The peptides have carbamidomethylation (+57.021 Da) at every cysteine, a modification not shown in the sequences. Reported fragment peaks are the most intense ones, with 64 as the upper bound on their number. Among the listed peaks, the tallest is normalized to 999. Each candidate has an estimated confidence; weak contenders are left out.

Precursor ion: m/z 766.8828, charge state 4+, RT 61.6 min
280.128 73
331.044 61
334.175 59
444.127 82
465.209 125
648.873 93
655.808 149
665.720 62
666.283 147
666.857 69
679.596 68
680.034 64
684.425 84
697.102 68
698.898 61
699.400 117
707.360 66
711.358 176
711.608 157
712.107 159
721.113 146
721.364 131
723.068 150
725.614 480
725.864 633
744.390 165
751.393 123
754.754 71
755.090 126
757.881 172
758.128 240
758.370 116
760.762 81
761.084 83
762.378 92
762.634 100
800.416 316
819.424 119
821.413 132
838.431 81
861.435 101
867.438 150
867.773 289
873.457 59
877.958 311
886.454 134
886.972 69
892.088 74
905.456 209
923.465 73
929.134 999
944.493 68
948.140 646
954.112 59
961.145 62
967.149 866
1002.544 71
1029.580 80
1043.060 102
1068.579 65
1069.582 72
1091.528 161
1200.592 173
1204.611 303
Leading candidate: IGEGKPVVGLRTDM(ox)DGLPIHEPAGGSGGAGGF
P(correct): 0.90
Other contenders: none found
PTMs: oxidation on M14
Molecular formula: C132H210N38O44S
Calculated mass: 3063.5084 Da
Precursor error: -2.1 ppm
Share of listed intensity explained: 48%
Backbone bonds with an ion: 12 of 31
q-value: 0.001
Taxon: Chlamydomonas reinhardtii
Neutral mass: 3063.502 Da
Peak assignments: y3 280.128; y6 465.209; y15²⁺ 655.808; y9 666.283; b21³⁺ 744.390; precursor-H2O⁴⁺ 762.378; precursor-NH3⁴⁺ 762.634; b23³⁺ 800.416; b24³⁺ 819.424; b16²⁺ 821.413; b25³⁺ 838.431; b26³⁺ 867.438; b26³⁺ 13C 867.773; b17²⁺ 877.958; b27³⁺ 886.454; b28³⁺ 905.456; b29³⁺ 929.134; b30³⁺ 948.140; b31³⁺ 967.149

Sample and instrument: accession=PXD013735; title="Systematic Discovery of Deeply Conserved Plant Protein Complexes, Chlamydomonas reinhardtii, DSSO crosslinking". The sample under study is from Chlamydomonas reinhardtii. Sample conditions: run type: fraction series; strain: UTEX 90; material: whole-cell native extract; treatment: DSSO crosslinking (0.5 mM, 1 hour); extract: size exclusion chromatography fraction of native extract; fraction: SEC fraction 19. Digestion: chymotrypsin. Run on Orbitrap Fusion Lumos, fragmented with CID.